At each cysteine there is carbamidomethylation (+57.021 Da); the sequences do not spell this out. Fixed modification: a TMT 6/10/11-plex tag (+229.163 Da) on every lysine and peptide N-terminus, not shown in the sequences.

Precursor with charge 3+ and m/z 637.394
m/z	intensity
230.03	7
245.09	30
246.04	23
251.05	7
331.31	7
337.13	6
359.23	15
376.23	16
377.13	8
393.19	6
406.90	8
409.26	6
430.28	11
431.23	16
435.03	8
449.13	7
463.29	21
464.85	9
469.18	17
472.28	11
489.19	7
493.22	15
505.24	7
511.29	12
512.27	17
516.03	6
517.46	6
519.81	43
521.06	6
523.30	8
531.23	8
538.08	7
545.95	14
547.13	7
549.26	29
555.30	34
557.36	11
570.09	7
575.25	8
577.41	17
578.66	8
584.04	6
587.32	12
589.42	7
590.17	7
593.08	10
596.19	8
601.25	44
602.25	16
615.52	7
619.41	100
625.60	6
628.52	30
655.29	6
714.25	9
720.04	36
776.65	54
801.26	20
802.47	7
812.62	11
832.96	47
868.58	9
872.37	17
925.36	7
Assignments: 776.65 -> b12++, 832.96 -> b13++, 601.25 -> y5+, 519.81 -> b7++, 720.04 -> b11++, 555.30 -> b8++, 246.04 -> y2+, 801.26 -> y7+, 872.37 -> y8+, 602.25 -> y5+ M+1, 493.22 -> y9++, 359.23 -> y3+, 587.32 -> b3+, 472.28 -> y4+, 714.25 -> y6+, 868.58 -> b14++, 925.36 -> b6+, 655.29 -> b10++
Rank 1: PLFPQILASIELLAR
Assignment confidence: probable, 90%
Competing matches: n/a
Modifications: only the fixed ones; Formula: C88[13C]4H153N20[15N]O22; Share of listed intensity explained: 42%; Bond coverage: 10 of 14; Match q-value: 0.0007; Taxon: Homo sapiens; Precursor neutral mass: 1909.160 Da

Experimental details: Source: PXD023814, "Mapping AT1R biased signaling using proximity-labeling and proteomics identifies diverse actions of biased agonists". The sample material stems from Homo sapiens. Conditions of this sample: material: cells (streptavidin-enriched proximity-labeled proteins); genotype: doxycycline-inducible AT1R-APEX overexpression; extract: biotin-streptavidin enrichment; method: TMT multiplexed labeling, Orbitrap. The digest was prepared with trypsin. Fragmentation type: CID. MS2 resolution: low (0.5 m/z tolerance).